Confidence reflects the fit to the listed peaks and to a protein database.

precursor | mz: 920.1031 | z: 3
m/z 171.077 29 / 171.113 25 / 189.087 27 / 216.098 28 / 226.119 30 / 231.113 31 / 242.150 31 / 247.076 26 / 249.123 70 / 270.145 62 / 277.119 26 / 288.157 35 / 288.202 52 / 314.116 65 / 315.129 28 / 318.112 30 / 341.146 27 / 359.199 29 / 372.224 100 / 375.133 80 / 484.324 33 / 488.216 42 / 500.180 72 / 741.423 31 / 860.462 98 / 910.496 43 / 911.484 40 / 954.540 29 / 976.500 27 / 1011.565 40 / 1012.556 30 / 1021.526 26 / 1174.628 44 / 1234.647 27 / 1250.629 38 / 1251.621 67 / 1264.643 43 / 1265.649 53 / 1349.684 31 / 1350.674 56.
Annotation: y2 = 288.202 | y9 = 954.540 | y10 = 1011.565 | y11 = 1174.628 | b3 = 314.116 | b5 = 500.180
ID: [-17.0265]-QAMADFALTEDSAHLYGPVLGNADLR [0.60]
Observed mass: 2757.287 Da

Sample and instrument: The study covers Alteromonas macleodii and Ruegeria pomeroyi DSS-3. Protein extracts, tryptic digest; trap and C18 Reprosil-Gold nanoLC column, 190 min formic acid/acetonitrile gradient; Orbitrap Fusion, orbitrap MS1 at 240000 resolution, data-dependent ion-trap MS/MS, label-free. Sample details: strain: DSS-3; material: cells; medium: acetate. Proteolysis: trypsin. The data come from Orbitrap Fusion.